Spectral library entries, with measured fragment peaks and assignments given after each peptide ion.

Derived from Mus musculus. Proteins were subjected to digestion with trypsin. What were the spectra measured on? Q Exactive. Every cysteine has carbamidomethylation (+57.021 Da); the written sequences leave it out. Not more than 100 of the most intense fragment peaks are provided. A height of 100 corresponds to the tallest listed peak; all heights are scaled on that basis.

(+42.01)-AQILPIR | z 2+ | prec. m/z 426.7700
60.0565 [2]
70.0660 [19] (Imm-P)
72.0816 [4]
84.0452 [22] (Imm-Q-NH3)
84.0815 [3]
86.0609 [29] (a1)
86.0972 [51] (Imm-L/I)
91.9302 [2]
101.0716 [100] (Imm-Q)
112.0875 [2] (Imm-R-NH3)
114.0555 [81] (b1)
115.0870 [2]
116.0710 [2]
120.0813 [6]
129.0663 [8]
129.1025 [2]
131.0819 [18]
136.0760 [4]
158.0925 [4] (y1-NH3)
170.0610 [1]
175.1194 [40] (y1)
183.1494 [11] (internal LP-CO)
193.1319 [11]
196.1449 [11]
197.1293 [10]
199.1808 [3] (internal IL-CO)
200.1031 [2]
211.1445 [9] (internal LP)
214.1193 [10] (a2)
214.1549 [8] (internal QI-CO)
224.1397 [5]
227.1761 [2] (internal IL)
228.1711 [2]
242.1139 [86] (b2)
242.1514 [3] (internal QI)
249.6728 [2] (y4^2+)
271.1766 [4] (y2-NH3)
288.2027 [4] (y2)
298.1887 [2]
310.1768 [4]
325.2246 [2]
327.2025 [4] (a3)
337.2238 [2]
355.1982 [10] (b3)
361.2402 [20]
367.2441 [3] (y3-H2O)
368.2293 [20] (y3-NH3)
385.2562 [76] (y3)
481.3130 [4] (y4-NH3)
498.3406 [63] (y4)
611.4247 [48] (y5)
722.4573 [8] (y6-NH3)
739.4839 [3] (y6)
P(correct): 0.99

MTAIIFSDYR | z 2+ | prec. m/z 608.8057
84.0453 [5]
84.0815 [6]
86.0972 [71] (Imm-L/I)
89.0606 [6]
91.0552 [1]
98.0605 [2]
101.0711 [2]
102.0557 [3]
104.0535 [40] (Imm-M)
110.0719 [3]
112.0764 [8]
112.0875 [1] (Imm-R-NH3)
115.0872 [2]
120.0811 [15] (Imm-F)
126.0554 [2]
129.1026 [8]
130.0655 [2]
130.0867 [2]
133.0436 [3]
133.0862 [5]
136.0757 [13] (Imm-Y)
141.8874 [2]
145.0974 [5] (internal TA-CO)
147.1128 [2]
155.0820 [6] (internal TA-H2O)
157.0972 [4]
157.1089 [2] (y1-H2O)
157.1339 [18] (internal AI-CO)
158.0925 [5] (y1-NH3)
159.0772 [2]
159.0923 [9]
160.0793 [43]
173.0920 [10] (internal TA)
175.1193 [24] (y1)
181.0974 [1]
185.0932 [5]
185.1288 [10] (internal AI)
187.1441 [2]
199.1810 [6] (internal II-CO)
201.1248 [2]
205.1008 [28] (a2)
206.0931 [1]
215.0853 [56] (b2-H2O)
215.1401 [2]
226.1181 [2]
227.1759 [5] (internal II)
233.0956 [23] (b2)
233.1645 [5] (internal IF-CO)
245.1315 [2]
246.1262 [2]
251.1025 [5]
261.1604 [2] (internal IF)
267.1073 [2]
286.1225 [79] (b3-H2O)
286.1762 [8] (internal TAI)
298.2140 [2] (internal AII)
304.1329 [40] (b3)
321.1559 [8] (y2-NH3)
322.1898 [4]
338.1827 [100] (y2)
350.1335 [3] (internal FSD)
371.2138 [2]
389.2223 [21] (a4)
399.2089 [2] (b4-H2O)
399.2604 [2] (internal TAII)
417.2160 [9] (b4)
448.2305 [2]
453.2099 [2] (y3)
463.2202 [2] (internal IFSD)
523.2154 [2] (y4-NH3)
540.2407 [13] (y4)
632.3548 [5]
662.3596 [3]
663.3632 [5]
670.2891 [3] (y5-NH3)
687.3090 [46] (y5)
733.3929 [8]
800.3948 [62] (y6)
913.4791 [19] (y7)
919.4742 [2]
925.4469 [2]
927.4689 [2]
984.5175 [28] (y8)
1006.5101 [5]
1085.5491 [9]
1086.5719 [6]
P(correct): 0.99